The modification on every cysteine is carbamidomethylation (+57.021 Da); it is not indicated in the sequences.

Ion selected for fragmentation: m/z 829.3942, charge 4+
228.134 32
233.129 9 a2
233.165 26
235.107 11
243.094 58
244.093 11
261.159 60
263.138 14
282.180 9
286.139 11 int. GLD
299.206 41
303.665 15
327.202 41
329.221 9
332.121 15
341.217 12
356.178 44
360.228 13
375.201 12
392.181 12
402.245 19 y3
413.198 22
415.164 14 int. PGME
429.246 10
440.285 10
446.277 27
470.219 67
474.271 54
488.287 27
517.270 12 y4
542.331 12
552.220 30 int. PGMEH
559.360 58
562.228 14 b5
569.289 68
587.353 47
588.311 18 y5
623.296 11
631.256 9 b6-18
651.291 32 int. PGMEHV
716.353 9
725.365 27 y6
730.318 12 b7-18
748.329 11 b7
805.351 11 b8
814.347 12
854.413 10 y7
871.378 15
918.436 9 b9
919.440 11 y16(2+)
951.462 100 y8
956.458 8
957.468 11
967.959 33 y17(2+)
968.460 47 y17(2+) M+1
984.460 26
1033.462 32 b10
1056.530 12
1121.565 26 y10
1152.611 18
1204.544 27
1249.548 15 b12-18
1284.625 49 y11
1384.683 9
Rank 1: PYGPM[Oxidation]SVGLDFSLPGMEHVYGIPEHADNLR (confidence 98%)
Modifications: oxidation on M5; Chemical formula: C148H220N38O45S2; Calculated monoisotopic mass: 3313.5536 Da; Precursor error: -1.8 ppm; Intensity explained: 36%; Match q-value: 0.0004; Observed mass: 3313.548 Da

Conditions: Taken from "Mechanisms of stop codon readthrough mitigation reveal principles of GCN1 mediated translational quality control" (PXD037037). Organisms in this study: Caenorhabditis elegans and Homo sapiens. For digestion, trypsin was used. The fragmentation method was HCD, and the measurements were made on Q Exactive HF.